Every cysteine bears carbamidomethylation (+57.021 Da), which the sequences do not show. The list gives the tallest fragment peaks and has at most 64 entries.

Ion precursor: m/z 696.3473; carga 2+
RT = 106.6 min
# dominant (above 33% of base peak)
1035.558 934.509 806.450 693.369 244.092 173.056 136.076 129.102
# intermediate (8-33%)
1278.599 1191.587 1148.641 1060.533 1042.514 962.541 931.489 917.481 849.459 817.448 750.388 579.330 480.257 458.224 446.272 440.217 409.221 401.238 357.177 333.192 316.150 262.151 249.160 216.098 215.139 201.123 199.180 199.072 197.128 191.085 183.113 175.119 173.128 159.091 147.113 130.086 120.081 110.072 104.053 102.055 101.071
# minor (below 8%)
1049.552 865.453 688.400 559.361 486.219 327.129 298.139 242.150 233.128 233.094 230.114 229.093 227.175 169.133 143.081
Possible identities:
* LSMENEELLWK - high
Modified residues: none | Formula: C62H98N14O20S | Share of listed intensity explained: 28% | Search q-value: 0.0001 | Protein's organism: Mus musculus | Neutral mass: 1390.680 Da
Assignments: y_1 (147.113); y_2 (333.192); y_3 (446.272); y_4 (559.361); y_5 (688.400); y_6 (817.448); y_6^2+ (409.221); y_7 (931.489); y_8 (1060.533); y_9 (1191.587); y_10 (1278.599); b_2 (201.123); y_1-18 (129.102); y_1-17 (130.086); y_8-18 (1042.514); b_2-18 (183.113); a_2 (173.128); NEEL internal (486.219); Imm-E (102.055); Imm-M (104.053); Imm-W (159.091)
Likely interfering peptide: DGALTQLNVAFSR/2 at m/z 696.37, with b_2 (173.056); y_1 (175.119); b_3 (244.092); y_2 (262.151); b_4 (357.177); b_5 (458.224); y_4 (480.257); y_6 (693.369); y_7 (806.450); y_8 (934.509); y_9 (1035.558); y_10 (1148.641)

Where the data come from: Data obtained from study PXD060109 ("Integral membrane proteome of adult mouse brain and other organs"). Species: Mus musculus. The sample: genotype: wild type; material: intestine; extract: integral membrane fraction (carbonate-extracted); time: adult. Cleavage enzyme: trypsin.